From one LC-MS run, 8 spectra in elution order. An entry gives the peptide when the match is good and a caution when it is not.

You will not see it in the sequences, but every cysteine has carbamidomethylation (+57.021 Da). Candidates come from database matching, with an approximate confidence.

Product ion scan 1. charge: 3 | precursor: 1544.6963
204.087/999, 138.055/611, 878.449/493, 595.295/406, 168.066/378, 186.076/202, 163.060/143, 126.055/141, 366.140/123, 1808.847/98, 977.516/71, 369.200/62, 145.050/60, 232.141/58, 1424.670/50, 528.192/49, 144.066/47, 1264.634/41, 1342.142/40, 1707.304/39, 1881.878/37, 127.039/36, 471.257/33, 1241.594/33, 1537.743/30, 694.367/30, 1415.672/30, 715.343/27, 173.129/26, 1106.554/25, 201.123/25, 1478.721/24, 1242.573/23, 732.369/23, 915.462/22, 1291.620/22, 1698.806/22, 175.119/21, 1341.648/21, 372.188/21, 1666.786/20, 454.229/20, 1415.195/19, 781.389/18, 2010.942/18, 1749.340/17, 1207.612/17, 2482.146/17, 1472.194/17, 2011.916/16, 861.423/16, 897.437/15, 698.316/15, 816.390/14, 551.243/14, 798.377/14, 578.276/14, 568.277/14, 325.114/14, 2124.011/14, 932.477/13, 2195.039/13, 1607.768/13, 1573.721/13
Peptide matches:
1. SLGNVNFTVSAEALESQELCGTEVPSVPEHGR, glycosylated (about 1216 Da of glycan, composition uncertain), taking the precursor as the M+2 isotope peak (confidence 90%)
Precursor neutral mass: 4631.067 Da
Peak assignments:
204.087/999 "HexNAc", 138.055/611 "HexNAc fragment", 878.449/493 "y8", 595.295/406 "y5", 168.066/378 "HexNAc-2H2O", 186.076/202 "HexNAc-H2O", 163.060/143 "?", 126.055/141 "?", 366.140/123 "HexHexNAc", 1808.847/98 "Y1^2", 977.516/71 "y9", 369.200/62 "y3", 145.050/60 "?", 232.141/58 "y2", 1424.670/50 "y13", 528.192/49 "Hex2HexNAc", 144.066/47 "HexNAc fragment", 1264.634/41 "y12", 1342.142/40 "y25^2 M+1", 1707.304/39 "Y0^2", 1881.878/37 "y17", 127.039/36 "?", 471.257/33 "b5", 1241.594/33 "?", 1537.743/30 "y14", 694.367/30 "y6", 1415.672/30 "?", 715.343/27 "b7-17", 173.129/26 "a2", 1106.554/25 "y10", 201.123/25 "b2", 1478.721/24 "?", 1242.573/23 "?", 732.369/23 "b7", 915.462/22 "b9-17", 1291.620/22 "?", 1698.806/22 "?", 175.119/21 "y1", 1341.648/21 "y25^2", 372.188/21 "b4", 1666.786/20 "y15", 454.229/20 "b5-17", 1415.195/19 "?", 781.389/18 "y7", 2010.942/18 "?", 1749.340/17 "?", 1207.612/17 "y11", 2482.146/17 "y23", 1472.194/17 "y27^2", 2011.916/16 "?", 861.423/16 "y8-17", 897.437/15 "?", 698.316/15 "?", 816.390/14 "b8-17", 551.243/14 "?", 798.377/14 "?", 578.276/14 "?", 568.277/14 "b6-17", 325.114/14 "?", 2124.011/14 "y19", 932.477/13 "b9", 2195.039/13 "y20", 1607.768/13 "?", 1573.721/13 "?"

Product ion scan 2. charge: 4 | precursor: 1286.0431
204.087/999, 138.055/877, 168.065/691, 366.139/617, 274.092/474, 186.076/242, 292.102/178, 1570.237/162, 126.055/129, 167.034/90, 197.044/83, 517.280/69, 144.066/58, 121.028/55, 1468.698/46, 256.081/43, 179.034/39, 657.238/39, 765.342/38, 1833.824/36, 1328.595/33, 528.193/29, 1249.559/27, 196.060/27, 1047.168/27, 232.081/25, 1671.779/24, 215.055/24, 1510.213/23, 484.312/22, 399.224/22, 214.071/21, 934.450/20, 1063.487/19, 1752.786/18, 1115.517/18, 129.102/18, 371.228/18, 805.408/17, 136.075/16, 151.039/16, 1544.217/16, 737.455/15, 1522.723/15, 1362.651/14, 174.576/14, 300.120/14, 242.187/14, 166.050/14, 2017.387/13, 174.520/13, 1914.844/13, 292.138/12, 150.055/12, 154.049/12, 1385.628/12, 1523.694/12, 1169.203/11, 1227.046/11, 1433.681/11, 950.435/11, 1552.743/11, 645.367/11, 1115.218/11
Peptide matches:
1. LKELPGVCN(HexNAc4Hex5NeuAc2)ETMMALWEECKPCLK (confidence 90%)
Monoisotopic mass: 5140.1499 Da | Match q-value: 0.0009 | Protein: Clusterin (CLU, P10909) | Species: Homo sapiens | Precursor neutral mass: 5140.143 Da
Peak assignments:
204.087/999 "HexNAc", 138.055/877 "HexNAc fragment", 168.065/691 "HexNAc-2H2O", 366.139/617 "HexHexNAc", 274.092/474 "NeuAc-H2O", 186.076/242 "HexNAc-H2O", 292.102/178 "NeuAc", 1570.237/162 "Y1^2", 126.055/129 "?", 167.034/90 "?", 197.044/83 "?", 517.280/69 "y4", 144.066/58 "HexNAc fragment", 121.028/55 "?", 1468.698/46 "Y0^2", 256.081/43 "?", 179.034/39 "?", 657.238/39 "HexHexNAcNeuAc", 765.342/38 "?", 1833.824/36 "Y4^2", 1328.595/33 "?", 528.193/29 "Hex2HexNAc", 1249.559/27 "y9", 196.060/27 "?", 1047.168/27 "Y1^3", 232.081/25 "?", 1671.779/24 "Y2^2", 215.055/24 "?", 1510.213/23 "?", 484.312/22 "b4", 399.224/22 "?", 214.071/21 "?", 934.450/20 "y7", 1063.487/19 "y8", 1752.786/18 "Y3^2", 1115.517/18 "?", 129.102/18 "y1-18", 371.228/18 "b3", 805.408/17 "y6", 136.075/16 "?", 151.039/16 "?", 1544.217/16 "?", 737.455/15 "b7", 1522.723/15 "?", 1362.651/14 "y10", 174.576/14 "?", 300.120/14 "?", 242.187/14 "b2", 166.050/14 "?", 2017.387/13 "?", 174.520/13 "?", 1914.844/13 "Y5^2", 292.138/12 "?", 150.055/12 "?", 154.049/12 "?", 1385.628/12 "?", 1523.694/12 "?", 1169.203/11 "?", 1227.046/11 "y20^2", 1433.681/11 "y11", 950.435/11 "?", 1552.743/11 "?", 645.367/11 "y5", 1115.218/11 "?"

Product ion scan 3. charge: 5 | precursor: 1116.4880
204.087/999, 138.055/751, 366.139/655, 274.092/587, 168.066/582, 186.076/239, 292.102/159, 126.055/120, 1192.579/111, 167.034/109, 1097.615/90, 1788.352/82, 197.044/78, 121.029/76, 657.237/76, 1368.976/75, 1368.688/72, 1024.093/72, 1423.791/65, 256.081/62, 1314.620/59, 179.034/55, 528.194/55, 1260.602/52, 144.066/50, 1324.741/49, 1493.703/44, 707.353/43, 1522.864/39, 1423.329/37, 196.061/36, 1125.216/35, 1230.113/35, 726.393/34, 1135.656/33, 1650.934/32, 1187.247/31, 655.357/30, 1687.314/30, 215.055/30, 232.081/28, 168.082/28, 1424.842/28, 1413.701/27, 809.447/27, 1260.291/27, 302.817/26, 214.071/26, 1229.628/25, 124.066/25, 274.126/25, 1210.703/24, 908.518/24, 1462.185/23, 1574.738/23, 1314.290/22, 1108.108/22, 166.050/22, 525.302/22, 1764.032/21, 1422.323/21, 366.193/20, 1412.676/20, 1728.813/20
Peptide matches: unassigned
Precursor neutral mass: 5577.404 Da

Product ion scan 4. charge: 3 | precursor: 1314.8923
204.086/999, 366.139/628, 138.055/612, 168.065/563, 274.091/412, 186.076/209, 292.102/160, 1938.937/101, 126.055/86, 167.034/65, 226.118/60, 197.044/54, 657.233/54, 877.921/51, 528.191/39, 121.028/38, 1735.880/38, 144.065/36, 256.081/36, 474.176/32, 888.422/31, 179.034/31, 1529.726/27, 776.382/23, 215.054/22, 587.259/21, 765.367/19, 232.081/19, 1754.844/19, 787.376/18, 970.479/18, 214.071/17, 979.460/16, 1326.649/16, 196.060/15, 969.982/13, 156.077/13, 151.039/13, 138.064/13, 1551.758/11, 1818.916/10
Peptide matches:
1. ALPQPQN(HexNAc4Hex5NeuAc2)VTSLLGCTH with an M+2 precursor (confidence 90%)
Monoisotopic mass: 3939.6448 Da | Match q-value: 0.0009 | Protein: Hemopexin (HPX, P02790) | Species: Homo sapiens | Precursor neutral mass: 3941.655 Da (M+2 peak)
Peak assignments:
204.086/999 "HexNAc", 366.139/628 "HexHexNAc", 138.055/612 "HexNAc fragment", 168.065/563 "HexNAc-2H2O", 274.091/412 "NeuAc-H2O", 186.076/209 "HexNAc-H2O", 292.102/160 "NeuAc", 1938.937/101 "?", 126.055/86 "?", 167.034/65 "?", 226.118/60 "internal PQ", 197.044/54 "?", 657.233/54 "HexHexNAcNeuAc", 877.921/51 "?", 528.191/39 "Hex2HexNAc", 121.028/38 "?", 1735.880/38 "Y0", 144.065/36 "HexNAc fragment", 256.081/36 "?", 474.176/32 "y4", 888.422/31 "y8", 179.034/31 "?", 1529.726/27 "?", 776.382/23 "y14^2", 215.054/22 "?", 587.259/21 "y5", 765.367/19 "?", 232.081/19 "?", 1754.844/19 "?", 787.376/18 "y7", 970.479/18 "Y1^2 M+1", 214.071/17 "?", 979.460/16 "?", 1326.649/16 "y12", 196.060/15 "?", 969.982/13 "Y1^2", 156.077/13 "y1", 151.039/13 "?", 138.064/13 "?", 1551.758/11 "y14", 1818.916/10 "?"

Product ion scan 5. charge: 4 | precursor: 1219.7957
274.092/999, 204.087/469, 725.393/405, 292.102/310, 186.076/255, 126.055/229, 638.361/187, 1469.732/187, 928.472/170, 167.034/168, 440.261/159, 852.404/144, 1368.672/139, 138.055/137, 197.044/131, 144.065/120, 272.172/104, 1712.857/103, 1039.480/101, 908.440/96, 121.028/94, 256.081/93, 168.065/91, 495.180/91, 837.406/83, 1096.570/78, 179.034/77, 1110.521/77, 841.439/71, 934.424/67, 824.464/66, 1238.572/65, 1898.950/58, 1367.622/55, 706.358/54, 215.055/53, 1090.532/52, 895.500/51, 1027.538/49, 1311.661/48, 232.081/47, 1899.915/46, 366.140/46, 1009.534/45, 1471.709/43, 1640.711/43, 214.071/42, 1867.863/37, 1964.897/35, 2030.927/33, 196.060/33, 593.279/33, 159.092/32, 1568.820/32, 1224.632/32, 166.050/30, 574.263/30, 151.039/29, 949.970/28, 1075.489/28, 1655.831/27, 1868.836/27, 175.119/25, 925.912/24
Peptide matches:
1. GVAHNNLMAMAQETGDNLYWGSVTGSQSNAVSPTPAPR + O-linked sugar of composition HexNAc1Hex1NeuAc2 (+947.323 Da) (site open) (confidence 90%)
Precursor neutral mass: 4875.154 Da
Peak assignments:
274.092/999 "NeuAc-H2O", 204.087/469 "HexNAc", 725.393/405 "y7", 292.102/310 "NeuAc", 186.076/255 "HexNAc-H2O", 126.055/229 "?", 638.361/187 "y6", 1469.732/187 "y15", 928.472/170 "?", 167.034/168 "?", 440.261/159 "y4", 852.404/144 "?", 1368.672/139 "y14", 138.055/137 "HexNAc fragment", 197.044/131 "?", 144.065/120 "HexNAc fragment", 272.172/104 "y2", 1712.857/103 "y18", 1039.480/101 "b10", 908.440/96 "b9", 121.028/94 "?", 256.081/93 "?", 168.065/91 "HexNAc-2H2O", 495.180/91 "?", 837.406/83 "b8", 1096.570/78 "y11", 179.034/77 "?", 1110.521/77 "b11", 841.439/71 "?", 934.424/67 "b18^2", 824.464/66 "y8", 1238.572/65 "b12", 1898.950/58 "y19", 1367.622/55 "b13", 706.358/54 "b7", 215.055/53 "?", 1090.532/52 "?", 895.500/51 "y9", 1027.538/49 "?", 1311.661/48 "y13", 232.081/47 "?", 1899.915/46 "?", 366.140/46 "HexHexNAc", 1009.534/45 "y10", 1471.709/43 "?", 1640.711/43 "b16", 214.071/42 "?", 1867.863/37 "?", 1964.897/35 "Y0^2", 2030.927/33 "b19", 196.060/33 "?", 593.279/33 "b6", 159.092/32 "immonium W", 1568.820/32 "?", 1224.632/32 "y12", 166.050/30 "?", 574.263/30 "?", 151.039/29 "?", 949.970/28 "y19^2", 1075.489/28 "?", 1655.831/27 "y17", 1868.836/27 "?", 175.119/25 "y1", 925.912/24 "b18-17^2"

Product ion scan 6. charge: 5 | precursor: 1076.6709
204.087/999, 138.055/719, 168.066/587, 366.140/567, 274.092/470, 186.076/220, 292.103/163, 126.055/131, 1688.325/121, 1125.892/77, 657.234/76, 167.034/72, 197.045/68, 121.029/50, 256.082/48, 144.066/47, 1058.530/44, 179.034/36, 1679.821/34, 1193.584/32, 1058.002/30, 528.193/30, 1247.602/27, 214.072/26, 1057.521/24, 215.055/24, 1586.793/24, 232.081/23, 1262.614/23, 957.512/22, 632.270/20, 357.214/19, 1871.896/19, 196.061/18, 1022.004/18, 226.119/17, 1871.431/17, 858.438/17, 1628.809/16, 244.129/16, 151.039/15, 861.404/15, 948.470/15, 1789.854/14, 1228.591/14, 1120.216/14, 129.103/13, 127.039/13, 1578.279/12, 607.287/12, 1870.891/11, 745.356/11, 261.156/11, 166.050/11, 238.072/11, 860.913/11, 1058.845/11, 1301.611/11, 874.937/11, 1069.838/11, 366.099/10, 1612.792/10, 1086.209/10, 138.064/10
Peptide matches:
1. DKICDLLVANNHFAHFFAPQN(HexNAc4Hex5NeuAc2)LTNMNK with an M+2 precursor (confidence 90%)
Monoisotopic mass: 5376.3107 Da | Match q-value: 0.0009 | Protein: Inter-alpha-trypsin inhibitor heavy chain H1 (ITIH1, P19827) | Species: Homo sapiens | Precursor neutral mass: 5378.318 Da (M+2 peak)
Peak assignments:
204.087/999 "HexNAc", 138.055/719 "HexNAc fragment", 168.066/587 "HexNAc-2H2O", 366.140/567 "HexHexNAc", 274.092/470 "NeuAc-H2O", 186.076/220 "HexNAc-H2O", 292.103/163 "NeuAc", 126.055/131 "?", 1688.325/121 "Y1^2", 1125.892/77 "Y1^3", 657.234/76 "HexHexNAcNeuAc", 167.034/72 "?", 197.045/68 "?", 121.029/50 "?", 256.082/48 "?", 144.066/47 "HexNAc fragment", 1058.530/44 "?", 179.034/36 "?", 1679.821/34 "?", 1193.584/32 "Y2^3", 1058.002/30 "?", 528.193/30 "Hex2HexNAc", 1247.602/27 "Y3^3", 214.072/26 "?", 1057.521/24 "b18^2", 215.055/24 "?", 1586.793/24 "Y0^2", 232.081/23 "?", 1262.614/23 "?", 957.512/22 "b8", 632.270/20 "b5", 357.214/19 "b3", 1871.896/19 "?", 196.061/18 "?", 1022.004/18 "b17^2", 226.119/17 "b2-18", 1871.431/17 "?", 858.438/17 "b7", 1628.809/16 "?", 244.129/16 "b2", 151.039/15 "?", 861.404/15 "?", 948.470/15 "b16^2", 1789.854/14 "Y2^2", 1228.591/14 "?", 1120.216/14 "?", 129.103/13 "y1-18", 127.039/13 "?", 1578.279/12 "?", 607.287/12 "y5", 1870.891/11 "Y3^2", 745.356/11 "b6", 261.156/11 "y2", 166.050/11 "?", 238.072/11 "?", 860.913/11 "?", 1058.845/11 "?", 1301.611/11 "Y4^3", 874.937/11 "b15^2", 1069.838/11 "?", 366.099/10 "?", 1612.792/10 "?", 1086.209/10 "?", 138.064/10 "?"

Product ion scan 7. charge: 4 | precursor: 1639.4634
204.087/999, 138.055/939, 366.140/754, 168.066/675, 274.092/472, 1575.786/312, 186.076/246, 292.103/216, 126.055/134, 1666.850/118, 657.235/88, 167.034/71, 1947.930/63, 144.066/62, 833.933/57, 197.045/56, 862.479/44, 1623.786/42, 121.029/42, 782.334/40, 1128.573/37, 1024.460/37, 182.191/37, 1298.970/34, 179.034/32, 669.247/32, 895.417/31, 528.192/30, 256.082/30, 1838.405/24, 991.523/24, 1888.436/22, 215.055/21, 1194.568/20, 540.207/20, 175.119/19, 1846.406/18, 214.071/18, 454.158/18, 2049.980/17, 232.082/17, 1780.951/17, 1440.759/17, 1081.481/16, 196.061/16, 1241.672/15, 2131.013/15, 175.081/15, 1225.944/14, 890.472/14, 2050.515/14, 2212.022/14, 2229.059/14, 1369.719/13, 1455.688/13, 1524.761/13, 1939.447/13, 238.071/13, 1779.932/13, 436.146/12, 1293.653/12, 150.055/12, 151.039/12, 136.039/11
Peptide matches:
1. ADTHDEILEGLNFN(HexNAc5Hex6NeuAc3)LTEIPEAQIHEGFQELLR with an M+2 precursor (confidence 90%)
Monoisotopic mass: 6551.8166 Da | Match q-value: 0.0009 | Protein: Alpha-1-antitrypsin (SERPINA1, P01009) | Species: Homo sapiens | Precursor neutral mass: 6553.824 Da (M+2 peak)
Peak assignments:
204.087/999 "HexNAc", 138.055/939 "HexNAc fragment", 366.140/754 "HexHexNAc", 168.066/675 "HexNAc-2H2O", 274.092/472 "NeuAc-H2O", 1575.786/312 "?", 186.076/246 "HexNAc-H2O", 292.103/216 "NeuAc", 126.055/134 "?", 1666.850/118 "y14", 657.235/88 "HexHexNAcNeuAc", 167.034/71 "?", 1947.930/63 "?", 144.066/62 "HexNAc fragment", 833.933/57 "y14^2", 197.045/56 "?", 862.479/44 "y7", 1623.786/42 "?", 121.029/42 "?", 782.334/40 "b7", 1128.573/37 "y9", 1024.460/37 "b9", 182.191/37 "?", 1298.970/34 "Y1^3", 179.034/32 "?", 669.247/32 "b6", 895.417/31 "b8", 528.192/30 "Hex2HexNAc", 256.082/30 "?", 1838.405/24 "?", 991.523/24 "y8", 1888.436/22 "?", 215.055/21 "?", 1194.568/20 "b11", 540.207/20 "b5", 175.119/19 "y1", 1846.406/18 "Y0^2", 214.071/18 "?", 454.158/18 "?", 2049.980/17 "?", 232.082/17 "?", 1780.951/17 "?", 1440.759/17 "y12", 1081.481/16 "b10", 196.061/16 "?", 1241.672/15 "y10", 2131.013/15 "?", 175.081/15 "?", 1225.944/14 "?", 890.472/14 "y15^2", 2050.515/14 "?", 2212.022/14 "?", 2229.059/14 "?", 1369.719/13 "y11", 1455.688/13 "b13", 1524.761/13 "?", 1939.447/13 "?", 238.071/13 "?", 1779.932/13 "y15", 436.146/12 "?", 1293.653/12 "?", 150.055/12 "?", 151.039/12 "?", 136.039/11 "?"

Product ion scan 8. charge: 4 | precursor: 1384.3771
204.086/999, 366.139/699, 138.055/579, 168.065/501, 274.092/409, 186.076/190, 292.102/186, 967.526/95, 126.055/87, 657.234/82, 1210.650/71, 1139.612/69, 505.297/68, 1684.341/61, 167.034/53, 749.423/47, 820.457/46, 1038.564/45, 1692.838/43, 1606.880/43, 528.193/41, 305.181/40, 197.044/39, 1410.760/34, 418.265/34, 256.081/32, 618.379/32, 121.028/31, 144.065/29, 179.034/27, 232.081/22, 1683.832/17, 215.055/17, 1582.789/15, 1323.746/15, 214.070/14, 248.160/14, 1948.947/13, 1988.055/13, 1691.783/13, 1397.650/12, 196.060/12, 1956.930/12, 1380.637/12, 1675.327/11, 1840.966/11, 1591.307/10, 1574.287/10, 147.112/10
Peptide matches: unidentified
Precursor neutral mass: 5533.479 Da

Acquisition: The biological source of the sample is Homo sapiens. Serum proteomes were profiled longitudinally in mother-infant dyads with HLA-conferred type 1 diabetes susceptibility, where infants were weaned to extensively hydrolyzed or regular infant formula. Maternal samples were taken in pregnancy, at delivery and postpartum, and infant samples from cord blood onward, to study feeding effects, dyad correlations and perinatal and age-related changes. Recorded for this sample: material: serum; clinical group: HLA-conferred type 1 diabetes risk; time: time of delivery. Protease for the digest: trypsin. Acquisition: HCD on Q Exactive HF.